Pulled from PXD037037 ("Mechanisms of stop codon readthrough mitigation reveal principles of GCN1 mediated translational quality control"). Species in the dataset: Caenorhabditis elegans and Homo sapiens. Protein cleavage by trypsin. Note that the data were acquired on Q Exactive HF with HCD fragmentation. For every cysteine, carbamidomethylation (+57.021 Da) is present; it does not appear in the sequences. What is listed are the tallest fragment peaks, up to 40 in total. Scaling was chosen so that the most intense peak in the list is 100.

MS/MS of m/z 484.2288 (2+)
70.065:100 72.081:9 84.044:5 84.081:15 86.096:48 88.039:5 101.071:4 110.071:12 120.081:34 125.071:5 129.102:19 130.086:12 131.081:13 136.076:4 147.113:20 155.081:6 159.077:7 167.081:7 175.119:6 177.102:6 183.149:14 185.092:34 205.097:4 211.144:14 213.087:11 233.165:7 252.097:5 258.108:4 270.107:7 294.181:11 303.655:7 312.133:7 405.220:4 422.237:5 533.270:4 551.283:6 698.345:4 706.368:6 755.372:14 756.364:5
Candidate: DPGFEQFK
How sure: 99%
Close rivals: n/a
Modifications: none; Formula: C45H62N10O14; Theoretical neutral mass: 966.4447 Da; Precursor error: -1.7 ppm; Explained intensity: 66%; Backbone bonds with an ion: 6 of 7; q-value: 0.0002; Species: Homo sapiens
Peak annotations: 70.065 P immonium, 84.044 E-H2O immonium, 84.081 K-NH3 immonium, 88.039 a1, 101.071 Q immonium, 120.081 F immonium, 129.102 y1-H2O, 130.086 y1-NH3, 147.113 y1, 155.081 int PG, 177.102 int GF-CO, 185.092 a2, 205.097 int GF, 213.087 b2, 252.097 b3-H2O, 258.108 int EQ, 270.107 b3, 294.181 y2, 422.237 y3, 533.270 y4-H2O, 551.283 y4, 698.345 y5, 755.372 y6